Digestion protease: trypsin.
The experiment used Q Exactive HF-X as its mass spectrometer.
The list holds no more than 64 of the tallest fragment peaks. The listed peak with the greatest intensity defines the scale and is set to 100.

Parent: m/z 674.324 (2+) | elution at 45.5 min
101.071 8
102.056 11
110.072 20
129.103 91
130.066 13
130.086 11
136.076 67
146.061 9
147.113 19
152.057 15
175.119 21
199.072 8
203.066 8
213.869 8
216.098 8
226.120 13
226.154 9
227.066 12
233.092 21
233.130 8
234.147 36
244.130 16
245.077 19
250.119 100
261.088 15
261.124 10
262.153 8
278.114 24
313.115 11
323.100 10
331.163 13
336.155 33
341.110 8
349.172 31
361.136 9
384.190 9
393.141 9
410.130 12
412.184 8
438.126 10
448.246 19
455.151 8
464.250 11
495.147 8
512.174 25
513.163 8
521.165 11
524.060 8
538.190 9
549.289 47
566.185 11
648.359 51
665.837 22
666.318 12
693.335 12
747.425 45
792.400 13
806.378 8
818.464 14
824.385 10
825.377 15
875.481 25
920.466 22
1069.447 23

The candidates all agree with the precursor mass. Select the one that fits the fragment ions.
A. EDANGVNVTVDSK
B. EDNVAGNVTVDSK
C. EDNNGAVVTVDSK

Which one? C, EDNNGAVVTVDSK. For the b and y ions, the match counts are 7 for A, 7 for B and 10 for C.

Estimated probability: 99%
Fragment ions: y1+ at 147.113, y2+ at 234.147, y3+ at 349.172, y4+ at 448.246, y5+ at 549.289, y6+ at 648.359, y7+ at 747.425, y8+ at 818.464, y9+ at 875.481, b2+ at 245.077, y1-H2O+ at 129.103, y1-NH3+ at 130.086, y3-H2O+ at 331.163, b2-H2O+ at 227.066, b3-H2O+ at 341.110, b4-H2O+ at 455.151, b5-H2O+ at 512.174, b5-NH3+ at 513.163, a1+ at 102.056